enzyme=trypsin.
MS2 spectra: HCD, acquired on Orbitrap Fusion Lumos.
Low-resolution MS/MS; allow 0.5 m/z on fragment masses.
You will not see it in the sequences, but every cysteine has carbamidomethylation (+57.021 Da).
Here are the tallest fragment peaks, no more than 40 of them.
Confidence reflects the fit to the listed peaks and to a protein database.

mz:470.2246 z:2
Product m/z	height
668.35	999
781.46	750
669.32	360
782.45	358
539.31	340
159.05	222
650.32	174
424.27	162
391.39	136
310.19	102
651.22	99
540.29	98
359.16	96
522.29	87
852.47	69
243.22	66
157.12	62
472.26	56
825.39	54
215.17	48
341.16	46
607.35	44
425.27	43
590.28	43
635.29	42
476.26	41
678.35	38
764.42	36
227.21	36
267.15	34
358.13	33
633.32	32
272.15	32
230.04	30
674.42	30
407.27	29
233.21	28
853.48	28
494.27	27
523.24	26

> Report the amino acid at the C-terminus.
Lysine, K.

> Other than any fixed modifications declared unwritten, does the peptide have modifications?
No, none to report.

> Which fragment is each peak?
310.19  y2
424.27  y3
539.31  y4
668.35  y5
781.46  y6
391.39  y6^2
852.47  y7
159.05  b2
272.15  b3
407.27  y3-NH3
522.29  y4-NH3
650.32  y5-H2O
764.42  y6-NH3
425.27  y3 isotope
523.24  y4-NH3 isotope
540.29  y4 isotope
669.32  y5 isotope
782.45  y6 isotope
853.48  y7 isotope

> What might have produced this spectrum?
SAIEDNYK
How sure: near certain

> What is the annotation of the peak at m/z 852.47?
At m/z 852.47: y7, corresponding to the last 7 residues (AIEDNYK), charge 1+.

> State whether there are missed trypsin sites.
Count: 0.

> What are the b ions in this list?
b2 and b3.